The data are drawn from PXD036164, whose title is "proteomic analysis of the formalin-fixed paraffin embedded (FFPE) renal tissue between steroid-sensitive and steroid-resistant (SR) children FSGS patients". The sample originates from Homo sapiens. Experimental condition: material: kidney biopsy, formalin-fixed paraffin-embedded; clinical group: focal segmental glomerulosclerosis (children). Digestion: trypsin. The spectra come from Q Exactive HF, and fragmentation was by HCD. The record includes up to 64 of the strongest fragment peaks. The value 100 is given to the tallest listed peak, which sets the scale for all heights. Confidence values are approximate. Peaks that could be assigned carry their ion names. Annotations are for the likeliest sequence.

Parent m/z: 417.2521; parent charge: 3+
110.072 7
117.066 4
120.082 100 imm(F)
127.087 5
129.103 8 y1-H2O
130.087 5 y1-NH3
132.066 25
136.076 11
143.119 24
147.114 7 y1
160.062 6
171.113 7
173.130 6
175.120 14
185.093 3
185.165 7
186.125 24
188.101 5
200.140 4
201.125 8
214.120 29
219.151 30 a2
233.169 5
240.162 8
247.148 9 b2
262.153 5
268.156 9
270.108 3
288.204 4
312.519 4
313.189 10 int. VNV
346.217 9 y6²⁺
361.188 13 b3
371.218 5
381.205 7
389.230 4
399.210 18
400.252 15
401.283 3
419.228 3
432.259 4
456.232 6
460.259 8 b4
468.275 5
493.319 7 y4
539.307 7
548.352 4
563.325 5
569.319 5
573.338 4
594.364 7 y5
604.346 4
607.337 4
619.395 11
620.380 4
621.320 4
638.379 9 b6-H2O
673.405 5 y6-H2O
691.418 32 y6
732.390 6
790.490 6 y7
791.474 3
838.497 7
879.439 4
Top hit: FVNVVPTFGK(me)K
Confidence: 85%
Modifications: methylation on K10; Formula: C61H96N14O14; Theoretical neutral mass: 1248.7230 Da; Precursor mass error: +9.1 ppm; Protein match: Ubiquitin-like FUBI-ribosomal protein eS30 fusion protein (FAU, P62861); Order not shown by the fragments: F1-V2, F8-K10